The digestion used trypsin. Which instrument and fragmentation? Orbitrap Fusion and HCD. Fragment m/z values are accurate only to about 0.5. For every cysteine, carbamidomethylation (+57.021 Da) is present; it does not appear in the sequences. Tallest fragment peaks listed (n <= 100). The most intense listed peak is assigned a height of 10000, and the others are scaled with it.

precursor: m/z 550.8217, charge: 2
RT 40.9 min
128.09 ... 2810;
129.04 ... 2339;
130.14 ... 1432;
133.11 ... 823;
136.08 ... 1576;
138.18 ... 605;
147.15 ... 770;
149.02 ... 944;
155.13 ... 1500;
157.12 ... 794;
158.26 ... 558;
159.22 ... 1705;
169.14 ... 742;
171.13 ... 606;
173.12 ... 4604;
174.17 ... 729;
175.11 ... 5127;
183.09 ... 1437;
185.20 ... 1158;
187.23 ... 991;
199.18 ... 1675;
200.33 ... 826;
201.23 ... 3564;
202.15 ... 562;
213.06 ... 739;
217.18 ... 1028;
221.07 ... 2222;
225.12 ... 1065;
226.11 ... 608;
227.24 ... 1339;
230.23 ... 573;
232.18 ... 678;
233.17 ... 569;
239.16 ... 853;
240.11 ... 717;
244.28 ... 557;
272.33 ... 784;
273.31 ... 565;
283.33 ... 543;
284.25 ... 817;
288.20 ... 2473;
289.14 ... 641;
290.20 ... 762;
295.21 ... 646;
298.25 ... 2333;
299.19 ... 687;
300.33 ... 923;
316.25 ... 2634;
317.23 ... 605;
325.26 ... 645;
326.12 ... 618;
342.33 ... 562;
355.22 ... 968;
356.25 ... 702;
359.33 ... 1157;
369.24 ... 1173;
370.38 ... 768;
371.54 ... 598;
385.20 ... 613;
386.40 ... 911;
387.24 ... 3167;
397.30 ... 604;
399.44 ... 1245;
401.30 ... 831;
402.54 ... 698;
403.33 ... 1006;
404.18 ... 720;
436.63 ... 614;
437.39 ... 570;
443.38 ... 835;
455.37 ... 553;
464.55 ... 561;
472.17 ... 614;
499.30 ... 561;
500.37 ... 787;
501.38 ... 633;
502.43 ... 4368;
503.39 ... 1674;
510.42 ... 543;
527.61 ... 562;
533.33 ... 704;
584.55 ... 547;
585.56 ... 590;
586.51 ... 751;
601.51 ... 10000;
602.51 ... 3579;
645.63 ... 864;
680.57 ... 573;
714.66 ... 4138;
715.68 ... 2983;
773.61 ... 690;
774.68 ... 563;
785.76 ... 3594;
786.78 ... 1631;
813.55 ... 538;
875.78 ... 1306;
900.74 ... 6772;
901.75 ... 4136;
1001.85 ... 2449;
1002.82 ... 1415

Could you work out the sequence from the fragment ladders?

Precursor m/z = 550.8217, charge = 2+, neutral mass = 1099.629 Da.

The y series is read from the C-terminus and starts from water plus a proton (19.018):
y1 175.11: +156.09 = R
y2 290.20: +115.09 = D
y3 403.33: +113.13 = L/I
y4 502.43: +99.10 = V
y5 601.51: +99.08 = V
y6 714.66: +113.15 = L/I
y7 785.76: +71.10 = A
y8 900.74: +114.98 = D
y9 1001.85: +101.11 = T
Final y -> MH+: 98.79 = V

Beginning at a proton (1.007), read the b ions from the N-terminus:
b2 201.23: +200.22 = a gap that may be A + E, or L/I + S, or T + V (this step gives no order)
b3 316.25: +115.02 = D
b4 387.24: +70.99 = A
b5 500.37: +113.13 = L/I

Peptide match VTDAIVVLDR; calc. mass 1099.624 Da. The masses do not tell L from I, so that choice is not read from the ladders.

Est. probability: 0.99
Peak annotations: 175.11 is y1 | 290.20 is y2 | 403.33 is y3 | 502.43 is y4 | 601.51 is y5 | 714.66 is y6 | 785.76 is y7 | 900.74 is y8 | 1001.85 is y9 | 201.23 is b2 | 316.25 is b3 | 387.24 is b4 | 500.37 is b5 | 272.33 is y2-H2O | 386.40 is y3-NH3 | 584.55 is y5-NH3 | 183.09 is b2-H2O | 298.25 is b3-H2O | 369.24 is b4-H2O | 680.57 is b7-H2O | 173.12 is a2 | 288.20 is a3 | 359.33 is a4 | 503.39 is y4 isotope | 602.51 is y5 isotope | 786.78 is y7 isotope | 901.75 is y8 isotope | 1002.82 is y9 isotope